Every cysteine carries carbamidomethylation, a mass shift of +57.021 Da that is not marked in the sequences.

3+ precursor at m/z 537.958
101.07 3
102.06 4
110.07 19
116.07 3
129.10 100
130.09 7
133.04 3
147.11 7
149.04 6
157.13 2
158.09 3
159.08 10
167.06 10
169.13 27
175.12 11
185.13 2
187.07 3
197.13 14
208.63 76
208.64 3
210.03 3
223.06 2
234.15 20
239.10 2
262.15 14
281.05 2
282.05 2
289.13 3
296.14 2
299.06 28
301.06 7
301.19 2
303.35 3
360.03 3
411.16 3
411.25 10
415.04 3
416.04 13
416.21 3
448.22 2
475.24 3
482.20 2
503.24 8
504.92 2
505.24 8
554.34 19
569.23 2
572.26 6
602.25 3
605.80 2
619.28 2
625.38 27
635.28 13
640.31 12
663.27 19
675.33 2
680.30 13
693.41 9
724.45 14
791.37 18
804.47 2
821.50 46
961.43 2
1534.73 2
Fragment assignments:
ion	m/z
y1 +K	147.11
y3 +PG	301.19
y5 +PR	554.34
y6 +A	625.38
y7 +V	724.45
y8 +P	821.50
y8 2+	411.25
b3 +RVC	416.21
b4 +S	503.24
b5 +C	663.27
b6 +K	791.37
y1-H2O	129.10
y1-NH3	130.09
y8-NH3	804.47
a4	475.24
a5	635.28
imm. C(cam)	133.04
Assignment: RVCSCKPVAPRPGK (99%)
PTMs: only the fixed ones | Formula: C67H118N24O18S2 | Calculated monoisotopic mass: 1610.8497 Da | Intensity explained: 45% | Neutral mass: 1610.852 Da | Order taken from the database: R1-C3, P10-R11, P12-G13

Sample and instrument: Sample origin: Macrostomum lignano. The sample: strain: DV1; material: tail tissue; extract: deglycosylated. Protease for the digest: trypsin. Instrument used: Q Exactive. Fragmentation used: HCD.